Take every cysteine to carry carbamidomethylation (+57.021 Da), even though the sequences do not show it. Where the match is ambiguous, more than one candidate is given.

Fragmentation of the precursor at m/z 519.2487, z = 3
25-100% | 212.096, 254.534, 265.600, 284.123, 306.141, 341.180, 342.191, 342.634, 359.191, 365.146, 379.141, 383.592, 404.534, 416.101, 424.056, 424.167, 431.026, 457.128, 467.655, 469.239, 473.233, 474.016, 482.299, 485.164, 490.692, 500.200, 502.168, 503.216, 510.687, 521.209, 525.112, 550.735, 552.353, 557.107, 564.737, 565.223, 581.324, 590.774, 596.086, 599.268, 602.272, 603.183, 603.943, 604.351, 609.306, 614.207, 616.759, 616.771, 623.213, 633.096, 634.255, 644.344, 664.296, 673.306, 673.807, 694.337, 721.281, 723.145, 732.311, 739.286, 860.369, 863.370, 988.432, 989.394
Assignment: PLLDKEEEENPDK
Confidence: secure, 99%
Molecular formula: C66H106N16O27
Precursor error: -11.0 ppm
Bonds covered: 7 of 12
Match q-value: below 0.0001
Termini: one end was not made by the enzyme
Labelled peaks:
ion	m/z
y3	359.191
y4	473.233
y5	602.272
y7	860.369
y8	989.394
y10^2	616.771
y11^2	673.306
y3-H2O	341.180
y9-NH3^2	550.735
y11-H2O^2	664.296
b10-NH3^2	590.774
y11^2 13C	673.807

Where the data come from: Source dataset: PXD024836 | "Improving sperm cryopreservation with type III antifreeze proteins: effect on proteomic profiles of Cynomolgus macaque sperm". Conditions of this sample: organism: Macaca fascicularis; material: sperm. Proteolysis was carried out with trypsin. Mass spectrometer: timsTOF Pro.